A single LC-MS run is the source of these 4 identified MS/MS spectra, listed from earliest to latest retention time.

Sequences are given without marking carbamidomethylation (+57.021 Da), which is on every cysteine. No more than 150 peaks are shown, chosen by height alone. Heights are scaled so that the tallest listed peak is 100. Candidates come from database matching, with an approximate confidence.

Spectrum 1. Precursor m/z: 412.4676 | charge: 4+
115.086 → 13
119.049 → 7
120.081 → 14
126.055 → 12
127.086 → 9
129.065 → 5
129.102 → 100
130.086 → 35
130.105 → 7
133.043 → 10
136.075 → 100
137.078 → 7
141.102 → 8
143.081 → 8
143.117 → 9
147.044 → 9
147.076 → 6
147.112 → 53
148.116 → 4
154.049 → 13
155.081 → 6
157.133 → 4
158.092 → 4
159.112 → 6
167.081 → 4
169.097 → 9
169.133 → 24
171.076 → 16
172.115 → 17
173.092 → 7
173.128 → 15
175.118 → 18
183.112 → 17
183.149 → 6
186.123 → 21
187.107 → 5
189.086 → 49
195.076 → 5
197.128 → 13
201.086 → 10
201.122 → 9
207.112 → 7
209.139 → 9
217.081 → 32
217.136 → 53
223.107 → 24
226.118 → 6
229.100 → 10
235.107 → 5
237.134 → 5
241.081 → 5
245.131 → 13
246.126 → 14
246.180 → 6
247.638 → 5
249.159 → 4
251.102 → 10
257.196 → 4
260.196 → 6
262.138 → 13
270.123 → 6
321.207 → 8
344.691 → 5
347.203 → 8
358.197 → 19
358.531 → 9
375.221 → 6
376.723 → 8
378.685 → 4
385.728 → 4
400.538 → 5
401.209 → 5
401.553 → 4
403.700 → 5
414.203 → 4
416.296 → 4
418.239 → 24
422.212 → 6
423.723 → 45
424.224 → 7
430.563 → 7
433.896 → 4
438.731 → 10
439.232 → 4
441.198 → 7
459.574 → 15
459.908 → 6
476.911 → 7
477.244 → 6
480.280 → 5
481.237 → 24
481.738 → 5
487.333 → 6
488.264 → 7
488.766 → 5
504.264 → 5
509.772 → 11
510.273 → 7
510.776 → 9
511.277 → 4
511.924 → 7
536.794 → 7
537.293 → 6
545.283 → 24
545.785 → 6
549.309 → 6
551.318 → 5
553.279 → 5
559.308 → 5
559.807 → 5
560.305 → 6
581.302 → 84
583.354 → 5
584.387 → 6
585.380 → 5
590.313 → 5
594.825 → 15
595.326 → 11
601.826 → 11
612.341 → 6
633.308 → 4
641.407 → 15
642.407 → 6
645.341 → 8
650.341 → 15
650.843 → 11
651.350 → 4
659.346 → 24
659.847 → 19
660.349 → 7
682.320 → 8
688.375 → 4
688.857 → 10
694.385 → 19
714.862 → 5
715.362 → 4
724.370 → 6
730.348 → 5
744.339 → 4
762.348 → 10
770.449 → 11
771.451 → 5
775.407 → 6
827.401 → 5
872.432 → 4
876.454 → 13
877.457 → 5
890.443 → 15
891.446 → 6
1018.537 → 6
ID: ISEEAVKKEEELDK (firm, 99%)
Protein's organism: Sparus aurata | Observed mass: 1645.841 Da
What each peak is: [(147.11, "y1"), (262.14, "y2"), (375.22, "y3"), (504.26, "y4"), (633.31, "y5"), (762.35, "y6"), (890.44, "y7"), (1018.54, "y8"), (509.77, "y8++"), (559.31, "y9++"), (594.83, "y10++"), (659.35, "y11++"), (511.92, "y13+++"), (201.12, "b2"), (129.10, "y1-H2O"), (130.09, "y1-NH3"), (358.20, "y3-NH3"), (744.34, "y6-H2O"), (872.43, "y7-H2O"), (650.34, "y11-H2O++"), (714.86, "y12-H2O++"), (183.11, "b2-H2O"), (441.20, "b4-H2O"), (173.13, "a2"), (130.11, "y1-H2O 13C"), (148.12, "y1 13C"), (510.27, "y8++ 13C"), (559.81, "y9++ 13C"), (560.31, "y9++ 13C2"), (595.33, "y10++ 13C"), (650.84, "y11-H2O++ 13C"), (651.35, "y11-H2O++ 13C2"), (659.85, "y11++ 13C"), (660.35, "y11++ 13C2"), (715.36, "y12-H2O++ 13C"), (891.45, "y7 13C")]

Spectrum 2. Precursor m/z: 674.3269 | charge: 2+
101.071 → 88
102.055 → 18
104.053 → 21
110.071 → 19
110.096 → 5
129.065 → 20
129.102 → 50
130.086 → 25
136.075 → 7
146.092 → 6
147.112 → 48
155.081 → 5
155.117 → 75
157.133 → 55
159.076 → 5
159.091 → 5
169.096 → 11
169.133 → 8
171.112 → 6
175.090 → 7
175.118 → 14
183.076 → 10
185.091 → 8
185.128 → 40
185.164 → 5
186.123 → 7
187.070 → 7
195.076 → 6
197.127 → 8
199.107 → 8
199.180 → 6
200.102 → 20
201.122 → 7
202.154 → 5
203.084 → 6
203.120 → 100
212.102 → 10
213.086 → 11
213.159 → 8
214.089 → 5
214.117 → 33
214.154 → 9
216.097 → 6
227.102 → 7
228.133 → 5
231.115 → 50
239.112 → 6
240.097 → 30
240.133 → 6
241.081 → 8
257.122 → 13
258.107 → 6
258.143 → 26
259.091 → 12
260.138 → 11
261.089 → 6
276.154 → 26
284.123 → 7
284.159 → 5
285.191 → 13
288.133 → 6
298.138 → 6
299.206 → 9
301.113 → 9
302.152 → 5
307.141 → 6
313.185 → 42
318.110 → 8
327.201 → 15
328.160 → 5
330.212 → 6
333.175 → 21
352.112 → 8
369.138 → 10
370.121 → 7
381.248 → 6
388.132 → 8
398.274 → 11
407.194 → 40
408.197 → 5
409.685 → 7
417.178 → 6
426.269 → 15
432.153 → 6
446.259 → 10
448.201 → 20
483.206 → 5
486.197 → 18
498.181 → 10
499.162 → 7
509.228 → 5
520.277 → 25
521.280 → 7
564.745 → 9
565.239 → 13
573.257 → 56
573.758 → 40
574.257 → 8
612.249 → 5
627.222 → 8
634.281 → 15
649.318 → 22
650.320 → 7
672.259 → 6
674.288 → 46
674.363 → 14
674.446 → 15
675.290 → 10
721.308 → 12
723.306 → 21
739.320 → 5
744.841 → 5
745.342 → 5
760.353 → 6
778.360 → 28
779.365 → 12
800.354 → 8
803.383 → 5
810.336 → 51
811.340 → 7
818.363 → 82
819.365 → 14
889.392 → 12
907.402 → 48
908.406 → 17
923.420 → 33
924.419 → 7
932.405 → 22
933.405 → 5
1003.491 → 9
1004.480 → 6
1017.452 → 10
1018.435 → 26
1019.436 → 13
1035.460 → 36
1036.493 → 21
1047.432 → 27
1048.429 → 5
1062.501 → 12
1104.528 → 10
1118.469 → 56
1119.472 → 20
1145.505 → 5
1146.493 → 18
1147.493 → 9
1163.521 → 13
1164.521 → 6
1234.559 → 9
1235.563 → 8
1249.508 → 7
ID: LAQQEEELMEK (firm, 99%)
Protein's organism: Sparus aurata | Observed mass: 1346.639 Da
What each peak is: [(147.11, "y1"), (276.15, "y2"), (407.19, "y3"), (520.28, "y4"), (649.32, "y5"), (778.36, "y6"), (907.40, "y7"), (1035.46, "y8"), (1163.52, "y9"), (1234.56, "y10"), (185.13, "b2"), (313.19, "b3"), (129.10, "y1-H2O"), (130.09, "y1-NH3"), (258.14, "y2-H2O"), (760.35, "y6-H2O"), (889.39, "y7-H2O"), (1017.45, "y8-H2O"), (1018.44, "y8-NH3"), (509.23, "y8-H2O++"), (1145.51, "y9-H2O"), (1146.49, "y9-NH3"), (573.26, "y9-H2O++"), (157.13, "a2"), (285.19, "a3"), (328.16, "internal AQQ"), (370.12, "internal EEE-H2O"), (388.13, "internal EEE"), (101.07, "Imm-Q"), (102.06, "Imm-E"), (104.05, "Imm-M"), (408.20, "y3 13C"), (521.28, "y4 13C"), (573.76, "y9-H2O++ 13C"), (574.26, "y9-H2O++ 13C2"), (650.32, "y5 13C"), (779.37, "y6 13C"), (908.41, "y7 13C"), (1019.44, "y8-NH3 13C"), (1147.49, "y9-NH3 13C"), (1164.52, "y9 13C"), (1235.56, "y10 13C")]
Likely co-fragmented peptide: VMADNPSWDGEK/2 at m/z 674.80, with b2 231.12, b3 302.15, y3 333.18, b4 417.18, y4 448.20, y5 634.28, y6 721.31, y7 818.36, y8 932.41, y9 1047.43, y10 1118.47, y11 1249.51

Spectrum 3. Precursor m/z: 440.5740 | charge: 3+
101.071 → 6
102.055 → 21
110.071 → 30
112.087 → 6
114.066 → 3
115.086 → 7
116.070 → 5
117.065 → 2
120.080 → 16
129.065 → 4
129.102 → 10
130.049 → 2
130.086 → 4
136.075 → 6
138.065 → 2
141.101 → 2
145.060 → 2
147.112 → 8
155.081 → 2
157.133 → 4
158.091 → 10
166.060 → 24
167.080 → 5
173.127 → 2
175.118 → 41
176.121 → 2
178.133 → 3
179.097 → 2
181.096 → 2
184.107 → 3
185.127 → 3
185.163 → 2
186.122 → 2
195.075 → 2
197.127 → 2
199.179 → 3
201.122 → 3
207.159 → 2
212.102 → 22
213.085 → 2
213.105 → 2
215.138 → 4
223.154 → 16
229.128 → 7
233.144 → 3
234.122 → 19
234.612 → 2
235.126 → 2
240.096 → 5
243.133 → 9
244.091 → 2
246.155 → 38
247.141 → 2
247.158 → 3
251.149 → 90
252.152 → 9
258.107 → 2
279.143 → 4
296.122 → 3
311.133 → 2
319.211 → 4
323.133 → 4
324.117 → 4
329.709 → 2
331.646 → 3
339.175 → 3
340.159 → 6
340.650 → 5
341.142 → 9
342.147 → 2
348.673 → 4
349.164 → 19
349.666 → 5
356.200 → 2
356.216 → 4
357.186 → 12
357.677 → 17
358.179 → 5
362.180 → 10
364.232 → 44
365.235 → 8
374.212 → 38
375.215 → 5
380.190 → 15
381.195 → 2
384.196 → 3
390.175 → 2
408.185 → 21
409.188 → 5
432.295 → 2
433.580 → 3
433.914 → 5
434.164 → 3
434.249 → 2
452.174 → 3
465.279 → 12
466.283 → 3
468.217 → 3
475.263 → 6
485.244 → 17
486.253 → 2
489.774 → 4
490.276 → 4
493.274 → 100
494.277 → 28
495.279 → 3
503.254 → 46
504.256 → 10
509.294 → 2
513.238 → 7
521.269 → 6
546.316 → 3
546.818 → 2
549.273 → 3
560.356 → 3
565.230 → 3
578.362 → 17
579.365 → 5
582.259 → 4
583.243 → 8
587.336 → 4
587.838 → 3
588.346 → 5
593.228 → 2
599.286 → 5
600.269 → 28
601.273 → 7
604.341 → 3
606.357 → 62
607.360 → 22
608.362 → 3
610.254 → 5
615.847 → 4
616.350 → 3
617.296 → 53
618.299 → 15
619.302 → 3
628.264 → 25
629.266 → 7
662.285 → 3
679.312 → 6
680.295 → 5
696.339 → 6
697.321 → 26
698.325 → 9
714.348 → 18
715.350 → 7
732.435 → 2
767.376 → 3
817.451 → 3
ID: IHIELPNEQAR (firm, 99%)
Protein's organism: Sparus aurata | Observed mass: 1318.700 Da
What each peak is: [(175.12, "y1"), (246.16, "y2"), (374.21, "y3"), (503.25, "y4"), (617.30, "y5"), (714.35, "y6"), (357.68, "y6++"), (251.15, "b2"), (364.23, "b3"), (493.27, "b4"), (247.14, "b4++"), (606.36, "b5"), (817.45, "b7"), (158.09, "y1-NH3"), (229.13, "y2-NH3"), (356.20, "y3-H2O"), (357.19, "y3-NH3"), (179.10, "y3-NH3++"), (485.24, "y4-H2O"), (599.29, "y5-H2O"), (600.27, "y5-NH3"), (696.34, "y6-H2O"), (697.32, "y6-NH3"), (348.67, "y6-H2O++"), (349.16, "y6-NH3++"), (475.26, "b4-H2O"), (588.35, "b5-H2O"), (223.15, "a2"), (465.28, "a4"), (578.36, "a5"), (184.11, "internal PN-CO"), (212.10, "internal PN"), (215.14, "internal IE-CO"), (240.10, "internal EQ-H2O"), (243.13, "internal IE"), (244.09, "internal NE"), (258.11, "internal EQ"), (323.13, "internal PNE-H2O"), (341.14, "internal PNE"), (356.22, "internal IEL"), (362.18, "internal HIE-H2O"), (380.19, "internal HIE"), (101.07, "Imm-Q"), (102.06, "Imm-E"), (110.07, "Imm-H"), (112.09, "Imm-R-NH3"), (176.12, "y1 13C"), (213.11, "internal PN 13C"), (247.16, "y2 13C"), (252.15, "b2 13C"), (342.15, "internal PNE 13C"), (349.67, "y6-NH3++ 13C"), (358.18, "y6++ 13C"), (365.24, "b3 13C"), (375.22, "y3 13C"), (381.20, "internal HIE 13C"), (466.28, "a4 13C"), (494.28, "b4 13C"), (495.28, "b4 13C2"), (504.26, "y4 13C"), (579.37, "a5 13C"), (601.27, "y5-NH3 13C"), (607.36, "b5 13C"), (608.36, "b5 13C2"), (618.30, "y5 13C"), (619.30, "y5 13C2"), (698.33, "y6-NH3 13C"), (715.35, "y6 13C")]

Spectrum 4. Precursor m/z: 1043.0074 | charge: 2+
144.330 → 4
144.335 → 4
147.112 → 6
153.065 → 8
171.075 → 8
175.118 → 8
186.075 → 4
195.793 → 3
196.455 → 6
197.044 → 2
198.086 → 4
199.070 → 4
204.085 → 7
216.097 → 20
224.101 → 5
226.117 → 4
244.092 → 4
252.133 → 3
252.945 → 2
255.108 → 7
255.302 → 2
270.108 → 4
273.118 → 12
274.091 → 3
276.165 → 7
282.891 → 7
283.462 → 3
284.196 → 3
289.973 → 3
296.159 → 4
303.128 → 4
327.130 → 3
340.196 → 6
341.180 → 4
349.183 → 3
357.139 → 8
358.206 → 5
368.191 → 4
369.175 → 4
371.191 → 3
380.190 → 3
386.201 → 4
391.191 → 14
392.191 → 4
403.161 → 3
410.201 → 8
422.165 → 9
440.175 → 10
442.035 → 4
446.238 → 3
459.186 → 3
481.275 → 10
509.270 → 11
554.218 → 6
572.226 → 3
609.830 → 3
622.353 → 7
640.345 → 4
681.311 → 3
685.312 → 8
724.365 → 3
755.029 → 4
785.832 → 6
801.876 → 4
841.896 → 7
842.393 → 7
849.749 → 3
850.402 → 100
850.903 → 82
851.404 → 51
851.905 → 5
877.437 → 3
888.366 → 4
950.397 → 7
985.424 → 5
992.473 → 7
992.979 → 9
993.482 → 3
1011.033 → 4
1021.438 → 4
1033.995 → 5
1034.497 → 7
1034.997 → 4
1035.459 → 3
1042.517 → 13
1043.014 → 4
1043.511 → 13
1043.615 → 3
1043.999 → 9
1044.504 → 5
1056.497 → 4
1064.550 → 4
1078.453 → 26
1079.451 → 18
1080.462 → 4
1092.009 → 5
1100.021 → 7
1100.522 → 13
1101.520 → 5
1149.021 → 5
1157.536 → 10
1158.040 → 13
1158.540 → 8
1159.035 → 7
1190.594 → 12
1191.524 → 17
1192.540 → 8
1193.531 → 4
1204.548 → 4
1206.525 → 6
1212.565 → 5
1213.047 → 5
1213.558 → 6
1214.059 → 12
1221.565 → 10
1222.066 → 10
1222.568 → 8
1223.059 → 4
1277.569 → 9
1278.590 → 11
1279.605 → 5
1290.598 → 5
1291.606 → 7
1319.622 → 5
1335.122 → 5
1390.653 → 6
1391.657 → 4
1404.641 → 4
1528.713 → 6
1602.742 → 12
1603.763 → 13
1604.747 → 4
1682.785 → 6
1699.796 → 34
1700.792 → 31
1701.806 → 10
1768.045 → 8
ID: QSGLPPTNVIGAGCNLDSER (firm, 99%)
Protein's organism: Sparus aurata | Observed mass: 2084.000 Da
What each peak is: [(175.12, "y1"), (391.19, "y3"), (950.40, "y8"), (1021.44, "y9"), (1078.45, "y10"), (1191.52, "y11"), (1290.60, "y12"), (1404.64, "y13"), (1602.74, "y15"), (801.88, "y15++"), (1699.80, "y16"), (850.40, "y16++"), (216.10, "b2"), (273.12, "b3"), (386.20, "b4"), (841.90, "y16-NH3++"), (198.09, "b2-H2O"), (199.07, "b2-NH3"), (255.11, "b3-H2O"), (368.19, "b4-H2O"), (369.18, "b4-NH3"), (877.44, "b9-NH3"), (358.21, "a4"), (1034.00, "p-H2O++"), (296.16, "internal PPT"), (410.20, "internal PPTN"), (509.27, "internal PPTNV"), (622.35, "internal PPTNVI"), (392.19, "y3 13C"), (842.39, "y16-NH3++ 13C"), (850.90, "y16++ 13C"), (851.40, "y16++ 13C2"), (851.91, "y16++ 13C3"), (1034.50, "p-H2O++ 13C"), (1035.00, "p-H2O++ 13C2"), (1079.45, "y10 13C"), (1080.46, "y10 13C2"), (1291.61, "y12 13C"), (1700.79, "y16 13C"), (1701.81, "y16 13C2")]

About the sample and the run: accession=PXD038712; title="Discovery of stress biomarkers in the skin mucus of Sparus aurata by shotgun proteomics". The sample is from Sparus aurata. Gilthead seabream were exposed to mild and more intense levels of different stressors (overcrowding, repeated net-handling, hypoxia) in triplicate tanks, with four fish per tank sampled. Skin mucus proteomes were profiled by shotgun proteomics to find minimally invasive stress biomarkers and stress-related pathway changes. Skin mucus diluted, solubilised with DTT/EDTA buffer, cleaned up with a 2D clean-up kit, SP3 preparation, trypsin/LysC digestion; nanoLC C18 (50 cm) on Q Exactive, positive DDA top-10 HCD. Sample details: material: skin mucus; treatment: hypoxia. The enzyme used for digestion was trypsin. Instrument for these spectra: Q Exactive.